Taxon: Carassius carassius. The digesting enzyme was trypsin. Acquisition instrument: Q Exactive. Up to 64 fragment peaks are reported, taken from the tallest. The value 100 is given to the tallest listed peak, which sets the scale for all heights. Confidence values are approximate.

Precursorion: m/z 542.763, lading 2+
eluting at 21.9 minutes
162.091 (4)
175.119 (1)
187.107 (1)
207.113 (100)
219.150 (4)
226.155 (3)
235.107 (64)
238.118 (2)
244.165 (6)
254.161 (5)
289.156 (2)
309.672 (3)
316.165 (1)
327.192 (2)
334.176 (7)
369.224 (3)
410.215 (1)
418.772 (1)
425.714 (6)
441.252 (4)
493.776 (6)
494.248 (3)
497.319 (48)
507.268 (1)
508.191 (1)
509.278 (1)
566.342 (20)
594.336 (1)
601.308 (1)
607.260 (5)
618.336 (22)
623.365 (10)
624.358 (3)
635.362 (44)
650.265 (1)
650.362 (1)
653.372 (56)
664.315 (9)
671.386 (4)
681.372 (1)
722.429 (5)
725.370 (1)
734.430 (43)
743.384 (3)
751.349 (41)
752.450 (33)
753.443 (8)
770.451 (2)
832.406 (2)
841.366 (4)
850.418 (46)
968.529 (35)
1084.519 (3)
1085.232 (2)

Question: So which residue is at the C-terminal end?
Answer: Lysine, symbol K.

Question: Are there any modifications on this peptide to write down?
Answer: Yes, record phosphorylation on S5.

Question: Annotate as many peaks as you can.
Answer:
- 244.17: y2
- 497.32: y4
- 664.32: y5
- 751.35: y6
- 850.42: y7
- 425.71: y7^2+
- 235.11: b2
- 334.18: b3
- 841.37: b7
- 226.16: y2-18
- 566.34: y5-98
- 653.37: y6-98
- 327.19: y6-98^2+
- 832.41: y7-18
- 316.17: b3-18
- 743.38: b7-98
- 207.11: a2
- 493.78: parent-98^2+
- 1084.52: parent
- 187.11: int. VS
- 254.16: int. PR
- 508.19: int. SS(ph)PR

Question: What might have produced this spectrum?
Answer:
1. SFVSS(ph)PRPK [confident, 99%]